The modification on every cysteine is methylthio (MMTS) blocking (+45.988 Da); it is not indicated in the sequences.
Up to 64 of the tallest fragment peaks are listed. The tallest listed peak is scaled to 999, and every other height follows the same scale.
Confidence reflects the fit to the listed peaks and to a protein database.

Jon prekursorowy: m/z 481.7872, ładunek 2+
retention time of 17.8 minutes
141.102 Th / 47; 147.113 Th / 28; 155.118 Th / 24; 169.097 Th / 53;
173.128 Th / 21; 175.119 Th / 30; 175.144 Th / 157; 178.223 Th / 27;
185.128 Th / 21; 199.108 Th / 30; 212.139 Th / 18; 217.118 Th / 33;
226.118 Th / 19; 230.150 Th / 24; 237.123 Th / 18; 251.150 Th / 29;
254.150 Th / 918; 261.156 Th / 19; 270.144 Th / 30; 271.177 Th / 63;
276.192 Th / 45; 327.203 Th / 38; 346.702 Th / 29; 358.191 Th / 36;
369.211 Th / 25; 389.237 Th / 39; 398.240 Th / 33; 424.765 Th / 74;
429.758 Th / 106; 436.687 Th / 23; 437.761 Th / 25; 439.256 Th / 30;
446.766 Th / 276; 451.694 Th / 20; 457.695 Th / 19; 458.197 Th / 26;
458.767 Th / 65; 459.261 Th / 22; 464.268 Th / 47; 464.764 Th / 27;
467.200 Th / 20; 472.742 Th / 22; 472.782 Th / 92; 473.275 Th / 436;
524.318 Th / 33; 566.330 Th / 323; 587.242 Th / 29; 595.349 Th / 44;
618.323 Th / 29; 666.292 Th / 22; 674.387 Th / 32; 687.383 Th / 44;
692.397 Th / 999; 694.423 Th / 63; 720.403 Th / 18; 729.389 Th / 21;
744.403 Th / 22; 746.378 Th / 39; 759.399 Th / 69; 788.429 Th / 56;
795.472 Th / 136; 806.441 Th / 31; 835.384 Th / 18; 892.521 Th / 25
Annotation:
- y1 +K, 147.113
- y5, 595.349
- y6 +P, 692.397
- y6^2, 346.702
- b3 +AKA, 271.177
- y6-H2O, 674.387
- b3-NH3, 254.150
- p-H2O^2, 472.782
- p-NH3^2, 473.275
- int. AL, 185.128
- int. PT, 199.108
Proposed sequence: AKAPTYALK
Assignment confidence: 65%
Observed mass: 961.560 Da
Probable co-eluting peptide: APTKPPAGPK, 2+, precursor 482.28. Ions: b2 169.097, b3 270.144, b4 398.240, y6 566.330, y7 694.423, b8 720.403, y8 795.472, y9 892.521

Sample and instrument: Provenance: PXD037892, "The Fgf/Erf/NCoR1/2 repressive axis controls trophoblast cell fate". The sample is from Mus musculus. The sample: strain: TSGFP trophoblast stem cell line; material: trophoblast stem cells; genotype: Tbl1x-3xFlag overexpression; treatment: PD0325901; dose: 3 µM; extract: anti-FLAG co-immunoprecipitation of nuclear extract, on-bead digest; method: Orbitrap Fusion Lumos. The digesting enzyme was trypsin. Fragmentation: HCD.